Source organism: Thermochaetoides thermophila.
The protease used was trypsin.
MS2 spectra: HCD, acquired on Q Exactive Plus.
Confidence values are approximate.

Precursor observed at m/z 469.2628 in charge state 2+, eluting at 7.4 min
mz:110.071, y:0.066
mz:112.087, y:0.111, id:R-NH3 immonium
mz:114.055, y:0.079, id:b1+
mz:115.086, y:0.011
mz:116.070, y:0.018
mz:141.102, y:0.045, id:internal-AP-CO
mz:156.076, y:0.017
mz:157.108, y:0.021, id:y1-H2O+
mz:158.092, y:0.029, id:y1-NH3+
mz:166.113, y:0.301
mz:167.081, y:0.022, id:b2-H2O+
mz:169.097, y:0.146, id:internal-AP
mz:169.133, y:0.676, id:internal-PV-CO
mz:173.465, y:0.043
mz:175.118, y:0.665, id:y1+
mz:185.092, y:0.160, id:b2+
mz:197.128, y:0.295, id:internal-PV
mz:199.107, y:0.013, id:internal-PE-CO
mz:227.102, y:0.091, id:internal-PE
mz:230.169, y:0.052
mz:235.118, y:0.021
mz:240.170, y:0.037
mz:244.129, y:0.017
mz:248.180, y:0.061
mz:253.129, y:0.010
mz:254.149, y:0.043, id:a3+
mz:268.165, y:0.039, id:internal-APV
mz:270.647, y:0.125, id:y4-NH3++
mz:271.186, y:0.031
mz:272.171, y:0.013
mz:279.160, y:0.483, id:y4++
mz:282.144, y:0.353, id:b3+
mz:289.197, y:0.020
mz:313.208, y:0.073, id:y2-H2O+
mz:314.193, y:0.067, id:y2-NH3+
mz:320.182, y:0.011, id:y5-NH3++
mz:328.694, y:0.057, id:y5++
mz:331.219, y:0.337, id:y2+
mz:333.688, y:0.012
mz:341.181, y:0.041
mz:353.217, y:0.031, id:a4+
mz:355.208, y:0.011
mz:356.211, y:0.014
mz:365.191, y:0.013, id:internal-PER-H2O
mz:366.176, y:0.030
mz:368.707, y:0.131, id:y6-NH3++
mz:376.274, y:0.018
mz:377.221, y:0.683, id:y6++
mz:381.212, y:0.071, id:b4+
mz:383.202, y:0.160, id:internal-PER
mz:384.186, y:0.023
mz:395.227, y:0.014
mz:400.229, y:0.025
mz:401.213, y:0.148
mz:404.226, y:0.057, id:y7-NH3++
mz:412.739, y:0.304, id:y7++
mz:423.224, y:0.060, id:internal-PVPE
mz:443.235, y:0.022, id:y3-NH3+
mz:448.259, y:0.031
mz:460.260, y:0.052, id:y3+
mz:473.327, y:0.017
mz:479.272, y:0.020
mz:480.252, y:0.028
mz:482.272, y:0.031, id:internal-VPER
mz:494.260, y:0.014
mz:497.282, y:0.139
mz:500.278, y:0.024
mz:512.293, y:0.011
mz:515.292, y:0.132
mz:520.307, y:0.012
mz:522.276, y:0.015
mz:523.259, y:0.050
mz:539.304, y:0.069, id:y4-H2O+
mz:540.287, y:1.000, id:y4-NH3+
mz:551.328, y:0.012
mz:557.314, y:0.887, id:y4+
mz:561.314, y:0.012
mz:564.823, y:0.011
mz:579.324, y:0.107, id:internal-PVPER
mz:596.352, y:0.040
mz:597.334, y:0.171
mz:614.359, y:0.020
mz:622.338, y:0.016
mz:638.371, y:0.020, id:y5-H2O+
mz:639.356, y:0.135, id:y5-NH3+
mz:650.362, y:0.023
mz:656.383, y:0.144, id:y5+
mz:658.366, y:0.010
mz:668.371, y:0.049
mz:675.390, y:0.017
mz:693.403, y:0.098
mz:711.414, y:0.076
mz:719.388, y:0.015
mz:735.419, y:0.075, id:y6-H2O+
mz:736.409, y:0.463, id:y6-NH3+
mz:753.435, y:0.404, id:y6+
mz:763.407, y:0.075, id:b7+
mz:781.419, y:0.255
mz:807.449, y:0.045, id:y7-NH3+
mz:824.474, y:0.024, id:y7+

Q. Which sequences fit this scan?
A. [Acetyl]-AAPVPERR, very high

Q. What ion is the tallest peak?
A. m/z 540.287: y4-NH3+, the last 4 residues (PERR), charge 1+ after loss of ammonia.

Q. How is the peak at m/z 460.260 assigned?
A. The signal at m/z 460.260 is annotated y3+: the last 3 residues (ERR), charge 1+.

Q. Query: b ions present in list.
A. b1, b2, b3, b4 and b7.